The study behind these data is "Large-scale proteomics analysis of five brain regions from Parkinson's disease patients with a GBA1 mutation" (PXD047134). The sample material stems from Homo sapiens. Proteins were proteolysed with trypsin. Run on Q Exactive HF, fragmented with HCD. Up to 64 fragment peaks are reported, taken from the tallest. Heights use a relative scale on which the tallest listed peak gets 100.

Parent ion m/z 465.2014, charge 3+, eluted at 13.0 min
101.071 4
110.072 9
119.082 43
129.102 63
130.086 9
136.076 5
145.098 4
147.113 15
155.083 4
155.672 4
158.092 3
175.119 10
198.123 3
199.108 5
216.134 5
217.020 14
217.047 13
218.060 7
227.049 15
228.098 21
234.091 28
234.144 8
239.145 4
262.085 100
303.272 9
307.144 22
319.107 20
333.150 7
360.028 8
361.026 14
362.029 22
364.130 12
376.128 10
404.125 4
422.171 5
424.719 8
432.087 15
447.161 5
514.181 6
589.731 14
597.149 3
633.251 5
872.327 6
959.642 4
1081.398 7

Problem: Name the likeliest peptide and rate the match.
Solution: KSPGDEDDKDC[Carbamidomethyl]K [0.99]

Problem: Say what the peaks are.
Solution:
y1-H2O: 129.102
y2: 307.144
y1: 147.113
y10^2+: 589.731
y1-NH3: 130.086
y9: 1081.398
y5^2+: 333.150
y11^2+: 633.251
b2: 216.134
y3: 422.171
b2-NH3: 199.108
b2-H2O: 198.123